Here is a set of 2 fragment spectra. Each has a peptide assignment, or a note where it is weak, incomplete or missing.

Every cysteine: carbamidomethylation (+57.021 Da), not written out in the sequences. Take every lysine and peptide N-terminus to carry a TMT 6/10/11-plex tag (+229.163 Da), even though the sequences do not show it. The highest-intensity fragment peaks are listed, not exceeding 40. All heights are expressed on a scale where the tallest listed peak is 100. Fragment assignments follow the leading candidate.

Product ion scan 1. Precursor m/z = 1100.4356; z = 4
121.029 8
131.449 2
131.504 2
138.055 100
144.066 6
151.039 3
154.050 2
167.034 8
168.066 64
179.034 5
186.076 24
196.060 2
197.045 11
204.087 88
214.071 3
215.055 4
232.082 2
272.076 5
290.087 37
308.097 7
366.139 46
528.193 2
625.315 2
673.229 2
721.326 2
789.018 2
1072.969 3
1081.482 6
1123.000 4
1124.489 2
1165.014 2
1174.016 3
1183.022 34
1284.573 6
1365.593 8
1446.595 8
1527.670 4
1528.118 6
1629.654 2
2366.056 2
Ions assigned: no ion series assigned
Possible sequences: none found

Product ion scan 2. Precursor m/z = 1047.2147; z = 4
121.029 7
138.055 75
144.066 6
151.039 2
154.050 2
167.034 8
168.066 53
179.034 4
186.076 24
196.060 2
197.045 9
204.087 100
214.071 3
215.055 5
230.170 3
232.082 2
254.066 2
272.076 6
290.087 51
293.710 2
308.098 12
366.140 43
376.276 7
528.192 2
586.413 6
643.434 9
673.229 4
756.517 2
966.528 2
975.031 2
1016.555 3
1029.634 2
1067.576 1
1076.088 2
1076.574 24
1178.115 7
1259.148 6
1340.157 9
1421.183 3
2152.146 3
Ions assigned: y1 = 376.276, y3 = 586.413, y3²⁺ = 293.710, y4 = 643.434, y5 = 756.517, y7 = 1029.634, HexNAc fragment = 138.055, HexNAc fragment = 144.066, HexNAc-2H2O = 168.066, HexNAc-H2O = 186.076, HexNAc = 204.087, NeuGc-H2O = 290.087, NeuGc = 308.098, HexHexNAc = 366.140, Hex2HexNAc = 528.192, Y0²⁺ = 975.031, Y1²⁺ = 1076.574, Y2²⁺ = 1178.115, Y3²⁺ = 1259.148, Y4²⁺ = 1340.157, Y5²⁺ = 1421.183, Y1 = 2152.146, tag ion = 230.170
Possible sequences:
1) N(HexNAc4Hex5NeuGc2)STLCDLCIGPLK (confidence 90%)
Precursor mass error: +3.5 ppm

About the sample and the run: Sample source (organism): Mus musculus. Experimental condition: material: liver; extract: phosphopeptides (IMAC enrichment). For digestion, trypsin was used. The mass spectrometer used was Q Exactive Plus, with HCD as the fragmentation method.